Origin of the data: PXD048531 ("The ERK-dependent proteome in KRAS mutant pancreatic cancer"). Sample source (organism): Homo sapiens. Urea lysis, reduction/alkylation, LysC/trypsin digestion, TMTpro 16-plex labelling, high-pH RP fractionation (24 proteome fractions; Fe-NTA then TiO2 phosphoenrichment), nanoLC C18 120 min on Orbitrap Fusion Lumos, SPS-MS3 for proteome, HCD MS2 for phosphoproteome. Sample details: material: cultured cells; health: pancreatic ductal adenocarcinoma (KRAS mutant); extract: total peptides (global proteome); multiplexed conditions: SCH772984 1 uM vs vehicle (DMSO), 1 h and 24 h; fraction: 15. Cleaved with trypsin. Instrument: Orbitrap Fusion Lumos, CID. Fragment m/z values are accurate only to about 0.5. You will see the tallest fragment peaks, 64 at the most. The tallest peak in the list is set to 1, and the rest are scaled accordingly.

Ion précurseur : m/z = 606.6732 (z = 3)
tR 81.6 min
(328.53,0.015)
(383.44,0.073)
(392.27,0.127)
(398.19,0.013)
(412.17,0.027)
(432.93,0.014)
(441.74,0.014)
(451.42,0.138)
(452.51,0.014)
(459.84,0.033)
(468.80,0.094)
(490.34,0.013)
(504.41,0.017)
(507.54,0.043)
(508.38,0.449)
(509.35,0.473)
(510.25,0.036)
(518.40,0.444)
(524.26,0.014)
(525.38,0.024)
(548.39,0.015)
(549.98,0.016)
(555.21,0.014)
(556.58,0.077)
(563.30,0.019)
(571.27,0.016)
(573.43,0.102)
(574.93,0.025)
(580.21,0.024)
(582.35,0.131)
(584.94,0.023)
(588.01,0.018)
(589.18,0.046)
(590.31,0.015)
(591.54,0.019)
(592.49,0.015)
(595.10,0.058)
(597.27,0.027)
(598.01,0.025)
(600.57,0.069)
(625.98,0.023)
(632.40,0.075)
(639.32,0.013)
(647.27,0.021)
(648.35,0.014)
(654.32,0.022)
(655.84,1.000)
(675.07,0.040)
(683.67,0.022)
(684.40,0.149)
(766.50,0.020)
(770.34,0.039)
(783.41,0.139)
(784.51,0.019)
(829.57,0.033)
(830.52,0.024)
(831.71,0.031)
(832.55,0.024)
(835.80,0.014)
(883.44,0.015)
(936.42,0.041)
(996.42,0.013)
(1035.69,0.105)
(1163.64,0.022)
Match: [+304.2071]-NGIMDTVQFGK[+304.2071] (confidence 99%)
Molecular formula: C68[13C]14H134N16[15N]4O23S
Calculated mass: 1817.0003 Da
Matched intensity: 74%
Bond coverage: 5 of 10
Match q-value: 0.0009
Protein: MICOS complex subunit MIC27 (APOOL, Q6UXV4)
Position in protein: 88-98
Organism: Homo sapiens
Order taken from the database: N1-T6
Fragment annotation: 451.42 -> y1 | 508.38 -> y2 | 783.41 -> y4 | 392.27 -> y4(2+) | 936.42 -> b6 | 468.80 -> b6(2+) | 1035.69 -> b7 | 518.40 -> b7(2+) | 1163.64 -> b8 | 582.35 -> b8(2+) | 655.84 -> b9(2+) | 684.40 -> b10(2+) | 766.50 -> y4-NH3 | 459.84 -> b6-H2O(2+) | 509.35 -> b7-H2O(2+) | 573.43 -> b8-H2O(2+) | 452.51 -> y1+i | 784.51 -> y4+i